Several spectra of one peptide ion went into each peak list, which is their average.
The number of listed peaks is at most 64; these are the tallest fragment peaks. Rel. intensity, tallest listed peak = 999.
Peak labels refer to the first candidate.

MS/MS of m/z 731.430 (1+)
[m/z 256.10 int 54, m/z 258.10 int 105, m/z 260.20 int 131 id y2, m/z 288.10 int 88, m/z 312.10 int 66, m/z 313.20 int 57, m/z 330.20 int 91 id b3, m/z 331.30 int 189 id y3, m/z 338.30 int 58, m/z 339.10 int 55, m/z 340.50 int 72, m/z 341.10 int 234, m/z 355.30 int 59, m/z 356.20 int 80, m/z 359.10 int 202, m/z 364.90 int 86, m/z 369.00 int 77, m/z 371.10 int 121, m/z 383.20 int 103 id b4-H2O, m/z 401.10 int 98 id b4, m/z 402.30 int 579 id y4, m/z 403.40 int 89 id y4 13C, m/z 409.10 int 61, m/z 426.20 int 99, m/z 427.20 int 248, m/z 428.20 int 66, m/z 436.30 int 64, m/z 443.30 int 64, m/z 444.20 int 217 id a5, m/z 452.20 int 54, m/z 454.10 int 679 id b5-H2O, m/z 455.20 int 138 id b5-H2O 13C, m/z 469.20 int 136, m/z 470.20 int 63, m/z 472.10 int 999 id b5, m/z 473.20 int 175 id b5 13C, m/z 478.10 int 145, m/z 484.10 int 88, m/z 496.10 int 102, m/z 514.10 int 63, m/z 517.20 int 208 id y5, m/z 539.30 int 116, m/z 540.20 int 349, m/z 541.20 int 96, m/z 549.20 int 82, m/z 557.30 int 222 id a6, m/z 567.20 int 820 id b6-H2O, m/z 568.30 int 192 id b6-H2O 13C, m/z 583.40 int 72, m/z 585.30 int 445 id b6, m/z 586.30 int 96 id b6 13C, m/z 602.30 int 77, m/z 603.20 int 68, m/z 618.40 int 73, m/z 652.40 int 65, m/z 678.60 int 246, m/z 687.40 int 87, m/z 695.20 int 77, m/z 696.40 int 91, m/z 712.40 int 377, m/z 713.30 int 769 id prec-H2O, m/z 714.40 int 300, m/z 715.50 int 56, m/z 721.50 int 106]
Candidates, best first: {"LTDAAIK": 0.98}
Mods: none | Formula: C32H58N8O11 | Matched intensity: 55% | Cleavages seen: 5 of 6 | Protein match: Ribosome-recycling factor (frr, P0A805)

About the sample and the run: The origin of the sample is Escherichia coli. Fragmentation was done with CID. MS2 resolution: low (0.5 m/z tolerance).